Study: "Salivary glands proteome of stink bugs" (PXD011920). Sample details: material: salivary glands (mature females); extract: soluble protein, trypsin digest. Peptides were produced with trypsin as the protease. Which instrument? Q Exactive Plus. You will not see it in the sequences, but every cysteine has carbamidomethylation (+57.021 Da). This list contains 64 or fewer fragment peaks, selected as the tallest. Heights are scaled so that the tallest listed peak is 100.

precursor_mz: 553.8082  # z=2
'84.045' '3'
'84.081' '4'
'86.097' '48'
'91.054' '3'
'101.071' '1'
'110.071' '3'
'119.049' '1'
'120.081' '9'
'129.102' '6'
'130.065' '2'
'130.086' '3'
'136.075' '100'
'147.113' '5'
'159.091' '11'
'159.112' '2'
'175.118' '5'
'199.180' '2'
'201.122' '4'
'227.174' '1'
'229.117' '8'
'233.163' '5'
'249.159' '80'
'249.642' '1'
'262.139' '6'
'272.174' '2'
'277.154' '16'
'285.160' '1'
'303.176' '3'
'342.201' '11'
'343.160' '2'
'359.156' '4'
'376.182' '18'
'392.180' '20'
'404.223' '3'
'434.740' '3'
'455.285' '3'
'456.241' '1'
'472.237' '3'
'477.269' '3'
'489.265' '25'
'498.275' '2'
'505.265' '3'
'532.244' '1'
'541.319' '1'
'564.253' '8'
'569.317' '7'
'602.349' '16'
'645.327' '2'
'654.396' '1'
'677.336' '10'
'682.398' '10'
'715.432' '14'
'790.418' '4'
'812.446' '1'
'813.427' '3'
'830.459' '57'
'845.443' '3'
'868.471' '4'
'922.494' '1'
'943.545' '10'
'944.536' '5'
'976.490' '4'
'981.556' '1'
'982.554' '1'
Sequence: YLDLILNDK, probability 0.99
PTMs: none
Elemental formula: C51H83N11O16
Precursor mass error: -0.1 ppm
Order not fixed by the main ion series: none
Explained peaks:
* 136.075 = imm(Y)
* 249.159 = a(2)+
* 830.459 = y(7)+
* 86.097 = imm(L/I)
* 489.265 = y(4)+
* 392.180 = b(3)+
* 376.182 = y(3)+
* 602.349 = y(5)+
* 277.154 = b(2)+
* 715.432 = y(6)+
* 342.201 = internal-LDL
* 943.545 = y(8)+
* 229.117 = internal-LD
* 129.102 = y(1)-H2O+
* 262.139 = y(2)+
* 147.113 = y(1)+
* 201.122 = internal-LD-CO
* 359.156 = y(3)-NH3+
* 84.081 = imm(K-NH3)
* 477.269 = a(4)+
* 455.285 = internal-LDLI
* 505.265 = b(4)+
* 130.086 = y(1)-NH3+
* 472.237 = y(4)-NH3+
* 813.427 = y(7)-NH3+
* 199.180 = internal-LI-CO
* 343.160 = internal-LND
* 227.174 = internal-LI
* 812.446 = y(7)-H2O+
* 456.241 = internal-ILND